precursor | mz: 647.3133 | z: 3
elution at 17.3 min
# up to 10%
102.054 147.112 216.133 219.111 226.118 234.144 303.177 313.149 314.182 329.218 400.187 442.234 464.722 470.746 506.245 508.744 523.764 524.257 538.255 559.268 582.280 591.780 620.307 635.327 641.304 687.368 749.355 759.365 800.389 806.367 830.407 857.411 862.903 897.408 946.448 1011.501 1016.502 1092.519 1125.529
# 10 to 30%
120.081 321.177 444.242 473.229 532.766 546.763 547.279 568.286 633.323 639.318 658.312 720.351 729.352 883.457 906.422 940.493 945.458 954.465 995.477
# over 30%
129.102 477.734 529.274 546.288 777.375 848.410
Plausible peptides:
* KSIDKDEEFAGSSPQSSK: 0.99
Modified residues: none | Molecular formula: C81H130N22O33 | Explained intensity: 60% | Bond coverage: 14 of 17
Peak labels: 102.054 -> imm E, 120.081 -> imm F, 129.102 -> y1-H2O, 147.112 -> y1, 216.133 -> b2, 219.111 -> int. FA, 226.118 -> int. PQ, 234.144 -> y2, 313.149 -> int. SPQ, 321.177 -> y3, 329.218 -> b3, 444.242 -> b4, 464.722 -> b8-NH3++, 473.229 -> b8++, 538.255 -> b9-NH3++, 546.288 -> y5, 546.763 -> b9++, 582.280 -> b10++, 633.323 -> y6, 641.304 -> prec-H2O+++, 687.368 -> b6, 720.351 -> y7, 759.365 -> y8-H2O, 777.375 -> y8, 806.367 -> y15++, 830.407 -> y9-H2O, 848.410 -> y9, 862.903 -> y16++, 897.408 -> b17++, 906.422 -> y17++, 945.458 -> b8, 995.477 -> y10, 1092.519 -> b9

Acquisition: Recorded for this sample: run type: standard. The experiment used HCD for fragmentation. Sample: chemically synthesised peptides.